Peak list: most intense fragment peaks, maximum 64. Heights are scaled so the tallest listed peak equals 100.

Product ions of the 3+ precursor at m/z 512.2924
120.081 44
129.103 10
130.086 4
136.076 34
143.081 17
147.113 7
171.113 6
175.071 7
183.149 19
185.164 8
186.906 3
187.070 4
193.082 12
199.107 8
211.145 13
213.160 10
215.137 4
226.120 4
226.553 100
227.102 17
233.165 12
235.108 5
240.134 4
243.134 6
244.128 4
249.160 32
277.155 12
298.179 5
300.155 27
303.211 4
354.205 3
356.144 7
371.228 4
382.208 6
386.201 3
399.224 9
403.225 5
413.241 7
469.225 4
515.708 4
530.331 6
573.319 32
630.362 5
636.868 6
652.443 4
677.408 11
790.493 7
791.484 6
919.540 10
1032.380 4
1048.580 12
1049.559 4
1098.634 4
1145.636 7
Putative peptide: IYLPEELFNIRK (confidence 99%)
Elemental formula: C73H115N17O19; Monoisotopic mass: 1533.8555 Da; Protein match: Oxidoreductase (CBS1_01460, A0ABX5QQ87); Position in protein: 119-130
Fragment assignments: y1 (147.113), y2 (303.211), y4 (530.331), y5 (677.408), y6 (790.493), y7 (919.540), y8 (1048.580), y9 (1145.636), y9 2+ (573.319), b2 (277.155), y1-H2O (129.103), y1-NH3 (130.086), a2 (249.160), PEE internal (356.144), F immonium (120.081), Y immonium (136.076)

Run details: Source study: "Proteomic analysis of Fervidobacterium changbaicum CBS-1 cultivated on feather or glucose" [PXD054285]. Biological source: Fervidobacterium changbaicum. Sample conditions: strain: CBS-1; genome: CP026721. The protease used was trypsin. Spectra were acquired on Orbitrap Exploris 480.